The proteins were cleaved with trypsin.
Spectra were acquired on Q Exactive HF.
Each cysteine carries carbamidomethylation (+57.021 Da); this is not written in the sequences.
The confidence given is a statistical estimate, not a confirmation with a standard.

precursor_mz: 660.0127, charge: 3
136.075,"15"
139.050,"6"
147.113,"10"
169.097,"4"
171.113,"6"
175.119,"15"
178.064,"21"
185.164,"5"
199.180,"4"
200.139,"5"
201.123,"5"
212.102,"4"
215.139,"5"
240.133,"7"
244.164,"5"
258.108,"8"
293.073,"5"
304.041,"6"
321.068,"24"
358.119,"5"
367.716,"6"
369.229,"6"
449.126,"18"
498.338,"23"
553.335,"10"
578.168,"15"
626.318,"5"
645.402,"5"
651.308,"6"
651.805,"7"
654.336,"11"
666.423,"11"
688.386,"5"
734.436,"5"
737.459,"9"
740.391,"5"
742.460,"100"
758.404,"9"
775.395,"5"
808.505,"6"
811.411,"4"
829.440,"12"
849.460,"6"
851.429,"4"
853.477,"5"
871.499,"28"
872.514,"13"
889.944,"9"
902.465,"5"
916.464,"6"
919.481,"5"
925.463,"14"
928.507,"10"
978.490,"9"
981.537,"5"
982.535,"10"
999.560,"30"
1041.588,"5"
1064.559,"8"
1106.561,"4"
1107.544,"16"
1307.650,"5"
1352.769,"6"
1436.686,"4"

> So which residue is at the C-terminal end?
That is lysine (K).

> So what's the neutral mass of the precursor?
A neutral mass of 1977.016 Da follows from (m/z − 1.00728) × 3.

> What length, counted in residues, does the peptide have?
Length: 18 residues.

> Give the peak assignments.
147.113 = y1, 200.139 = b2, 240.133 = b3-NH3, 367.716 = y6(2+), 654.336 = y11(2+), 734.436 = y6, 740.391 = b8-H2O, 758.404 = b8, 775.395 = y13(2+), 849.460 = y7, 853.477 = b9-H2O, 871.499 = b9, 889.944 = y16(2+), 916.464 = b17(2+), 925.463 = y17(2+), 978.490 = y8, 982.535 = b10-H2O, 1107.544 = y9, 1307.650 = y11, 1436.686 = y12

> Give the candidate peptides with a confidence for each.
* KAGTAIESIEEDFRNGLK 99%
Looks chimeric with: CCQEPFPLLR, 2+, precursor 660.32. Ions: 175.119 = y1, 321.068 = b2, 449.126 = b3, 498.338 = y4, 578.168 = b4, 742.460 = y6, 999.560 = y8